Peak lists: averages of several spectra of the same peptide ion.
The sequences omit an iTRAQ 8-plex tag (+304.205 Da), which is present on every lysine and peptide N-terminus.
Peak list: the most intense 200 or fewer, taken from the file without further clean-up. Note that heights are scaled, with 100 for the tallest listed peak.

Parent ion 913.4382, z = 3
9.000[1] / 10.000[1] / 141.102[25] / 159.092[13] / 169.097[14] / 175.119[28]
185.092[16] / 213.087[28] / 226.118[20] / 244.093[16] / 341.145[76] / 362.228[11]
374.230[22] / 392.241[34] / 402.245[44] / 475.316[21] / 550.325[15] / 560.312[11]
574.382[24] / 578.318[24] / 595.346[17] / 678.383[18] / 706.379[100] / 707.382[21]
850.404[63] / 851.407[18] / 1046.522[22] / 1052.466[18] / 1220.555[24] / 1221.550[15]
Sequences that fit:
#1 SWQPQDFLPDPASDGFEDQVR, 90%
Modifications: only the fixed ones; Intensity explained: 87%; Cleavages seen: 9 of 20; Protein: Stearoyl-[acyl-carrier-protein] 9-desaturase 7, chloroplastic (FAB2, O22832); Location: 99-119
Identified fragments: 175.119 is y1+, 402.245 is y3+, 850.404 is y7+, 1052.466 is y9+, 1220.555 is y11+, 392.241 is b1+, 578.318 is b2+, 706.379 is b3+, 1046.522 is b6+, 560.312 is b2-H2O+, 550.325 is a2+, 678.383 is a3+, 141.102 is internal-PA-CO, 169.097 is internal-PA, 185.092 is internal-PD-CO, 213.087 is internal-PD, 226.118 is internal-QP, 244.093 is internal-QD, 341.145 is internal-PQD, 159.092 is imm(W), 707.382 is b3+ isotope, 851.407 is y7+ isotope, 1221.550 is y11+ isotope

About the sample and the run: organism=Arabidopsis thaliana. The fragments were produced by HCD.